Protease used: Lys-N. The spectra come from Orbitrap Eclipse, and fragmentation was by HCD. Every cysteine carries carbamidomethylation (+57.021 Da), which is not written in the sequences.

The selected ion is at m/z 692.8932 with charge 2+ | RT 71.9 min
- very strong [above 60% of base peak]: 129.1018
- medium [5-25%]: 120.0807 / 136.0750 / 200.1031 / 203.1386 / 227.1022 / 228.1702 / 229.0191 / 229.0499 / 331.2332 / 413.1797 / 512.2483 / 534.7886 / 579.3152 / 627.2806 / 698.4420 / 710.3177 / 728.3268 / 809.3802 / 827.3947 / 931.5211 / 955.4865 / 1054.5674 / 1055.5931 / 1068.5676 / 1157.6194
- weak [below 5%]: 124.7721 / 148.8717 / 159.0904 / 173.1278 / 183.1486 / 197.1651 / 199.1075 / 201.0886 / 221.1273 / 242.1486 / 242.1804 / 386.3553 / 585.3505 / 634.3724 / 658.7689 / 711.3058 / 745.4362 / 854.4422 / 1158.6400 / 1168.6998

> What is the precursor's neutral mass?
In daltons, 1383.772, from (m/z − 1.00728) × 2.

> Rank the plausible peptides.
KVPEWVDTVKLA (very strong)

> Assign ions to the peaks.
imm. W (159.0904); y2 (203.1386); b2 (228.1702); y3 (331.2332); internal PEW (413.1797); internal VPEW (512.2483); y10²⁺ (579.3152); internal PEWVD (627.2806); internal PEWVDT (728.3268); y7 (745.4362); b7 (854.4422); y8 (931.5211); b8 (955.4865); y10 (1157.6194)

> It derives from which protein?
Small ribosomal subunit protein eS19 (RPS19, P39019), residues 29 to 40.

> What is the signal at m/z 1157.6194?
m/z 1157.6194 is identified as y10, representing the last 10 residues (PEWVDTVKLA), charge 1+.